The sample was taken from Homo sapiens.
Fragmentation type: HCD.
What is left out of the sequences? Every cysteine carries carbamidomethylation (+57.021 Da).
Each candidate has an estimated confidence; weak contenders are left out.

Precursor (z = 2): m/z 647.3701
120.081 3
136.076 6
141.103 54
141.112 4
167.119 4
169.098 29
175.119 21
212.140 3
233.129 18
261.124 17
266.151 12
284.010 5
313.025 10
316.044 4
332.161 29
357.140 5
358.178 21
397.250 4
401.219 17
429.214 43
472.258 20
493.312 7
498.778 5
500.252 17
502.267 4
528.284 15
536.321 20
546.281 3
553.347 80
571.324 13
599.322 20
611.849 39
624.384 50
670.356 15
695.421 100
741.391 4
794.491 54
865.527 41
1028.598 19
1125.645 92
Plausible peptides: {"APPYAVAAPPLAR": "99%"}
PTMs: none; Molecular formula: C61H96N16O15; Share of listed intensity explained: 94%; Source protein: Cdc42 effector protein 4 (CDC42EP4, Q9H3Q1); Position in protein: 252-264; Taxon: Homo sapiens; Observed mass: 1292.726 Da
Labelled peaks:
136.08 → imm(Y)
141.10 → a2
169.10 → b2
175.12 → y1
233.13 → PY-CO internal
261.12 → PY internal
266.15 → b3
332.16 → PYA internal
358.18 → PPY internal
401.22 → a4
429.21 → b4
472.26 → a5
500.25 → b5
502.27 → PYAVA internal
528.28 → PPYAV internal
536.32 → y5-NH3
553.35 → y5
571.32 → a6
599.32 → b6
611.85 → y12++
624.38 → y6
670.36 → b7
695.42 → y7
741.39 → b8
794.49 → y8
865.53 → y9
1028.60 → y10
1125.65 → y11